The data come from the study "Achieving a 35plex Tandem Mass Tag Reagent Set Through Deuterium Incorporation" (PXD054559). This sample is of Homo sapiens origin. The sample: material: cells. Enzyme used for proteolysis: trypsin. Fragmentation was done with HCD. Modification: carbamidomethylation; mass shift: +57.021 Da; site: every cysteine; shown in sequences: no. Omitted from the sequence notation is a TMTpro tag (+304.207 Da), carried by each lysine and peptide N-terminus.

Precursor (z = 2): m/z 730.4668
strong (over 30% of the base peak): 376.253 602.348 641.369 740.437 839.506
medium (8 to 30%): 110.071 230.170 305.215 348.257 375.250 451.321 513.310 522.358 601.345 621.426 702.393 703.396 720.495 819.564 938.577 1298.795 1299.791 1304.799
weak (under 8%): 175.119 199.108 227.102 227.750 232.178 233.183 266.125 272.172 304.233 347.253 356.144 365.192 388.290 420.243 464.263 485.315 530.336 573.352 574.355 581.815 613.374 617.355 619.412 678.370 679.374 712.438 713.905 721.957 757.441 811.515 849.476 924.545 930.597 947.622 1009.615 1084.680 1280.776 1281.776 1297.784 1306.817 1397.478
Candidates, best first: {"AHQVVVAK": "99%"}
Mods: only the fixed ones
Chemical formula: C54[13C]14H116N14[15N]4O16
Theoretical neutral mass: 1458.9168 Da
Intensity explained: 62%
Backbone bonds with an ion: 7 of 7
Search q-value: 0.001
Source protein: WD repeat-containing protein 1 (WDR1, O75083)
Position in protein: 58-65
Species: Homo sapiens
Specificity: one end was not made by the enzyme
Residues the ladder does not order: none
Peak identities:
mz,ion
376.253,b1
740.437,b4
641.369,b3
839.506,b5
938.577,b6
513.310,b2
522.358,y2
720.495,y4
451.321,y1
621.426,y3
348.257,a1
305.215,whole tag
819.564,y5
110.071,imm H
613.374,a3
1084.680,y7
712.438,a4
947.622,y6
1009.615,b7
266.125,internal HQ
485.315,a2
365.192,internal HQV
811.515,a5
930.597,y6-NH3
464.263,internal HQVV
721.957,prec-NH3^2